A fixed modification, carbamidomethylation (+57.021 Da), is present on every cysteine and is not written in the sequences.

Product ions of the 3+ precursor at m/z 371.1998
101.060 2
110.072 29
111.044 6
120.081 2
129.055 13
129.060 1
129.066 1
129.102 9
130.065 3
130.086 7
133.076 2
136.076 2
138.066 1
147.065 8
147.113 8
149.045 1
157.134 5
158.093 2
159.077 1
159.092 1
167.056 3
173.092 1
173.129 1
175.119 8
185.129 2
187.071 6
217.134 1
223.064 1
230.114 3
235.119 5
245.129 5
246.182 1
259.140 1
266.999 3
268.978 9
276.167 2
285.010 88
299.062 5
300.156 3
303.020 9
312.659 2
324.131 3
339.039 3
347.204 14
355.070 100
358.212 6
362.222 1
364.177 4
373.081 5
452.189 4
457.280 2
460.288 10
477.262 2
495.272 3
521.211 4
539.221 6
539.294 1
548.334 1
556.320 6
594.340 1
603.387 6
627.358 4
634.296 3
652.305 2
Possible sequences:
1. DAHQSLLATR (prob. 0.99)
Mods: none
Chemical formula: C46H78N16O16
Precursor error: -0.5 ppm
Cleavages seen: 8 of 9
Residues the ladder does not order: D1-A2
Identified fragments:
imm(H): 110.072
y3: 347.204
y4: 460.288
y1: 175.119
b2: 187.071
b5: 539.221
b4: 452.189
b5-H2O: 521.211
b6-H2O: 634.296
b3: 324.131
y2: 276.167
y1-NH3: 158.093
b6: 652.305
y2-NH3: 259.140
a2: 159.077

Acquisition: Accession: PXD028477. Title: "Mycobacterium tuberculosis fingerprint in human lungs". Species listed for the study: Homo sapiens and Mycobacterium tuberculosis H37Rv. The enzyme used for digestion was trypsin. The experiment used Q Exactive HF-X as its mass spectrometer.